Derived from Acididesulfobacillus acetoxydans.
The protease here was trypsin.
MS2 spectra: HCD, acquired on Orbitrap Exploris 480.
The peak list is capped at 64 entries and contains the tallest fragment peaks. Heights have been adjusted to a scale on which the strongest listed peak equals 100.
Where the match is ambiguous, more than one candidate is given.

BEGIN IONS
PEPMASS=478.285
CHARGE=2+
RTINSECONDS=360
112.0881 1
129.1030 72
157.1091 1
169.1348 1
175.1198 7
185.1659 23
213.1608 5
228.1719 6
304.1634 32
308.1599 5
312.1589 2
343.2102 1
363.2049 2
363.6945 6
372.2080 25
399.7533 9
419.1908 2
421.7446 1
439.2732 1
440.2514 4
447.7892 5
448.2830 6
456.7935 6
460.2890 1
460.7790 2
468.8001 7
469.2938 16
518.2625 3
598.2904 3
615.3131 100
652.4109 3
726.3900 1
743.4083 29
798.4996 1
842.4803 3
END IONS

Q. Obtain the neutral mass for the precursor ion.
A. Take the m/z, subtract 1.00728, multiply what remains by 2, and you get 954.555 Da.

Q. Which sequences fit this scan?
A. LVKPVDER
Confidence: confident

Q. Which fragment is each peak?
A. imm R-NH3 112.0881 | y1-H2O 157.1091 | y1 175.1198 | a2 185.1659 | b2 213.1608 | internal-VK 228.1719 | y2 304.1634 | y5++ 308.1599 | internal-PVD 312.1589 | y6-H2O++ 363.2049 | y6-NH3++ 363.6945 | y6++ 372.2080 | y3 419.1908 | y7++ 421.7446 | internal-KPVD 440.2514 | y4 518.2625 | y5-NH3 598.2904 | y5 615.3131 | b6 652.4109 | y6 743.4083 | y7 842.4803

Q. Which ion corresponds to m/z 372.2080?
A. That peak, m/z 372.2080, is y6++: the last 6 residues (KPVDER), charge 2+.

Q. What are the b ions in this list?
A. b2 and b6.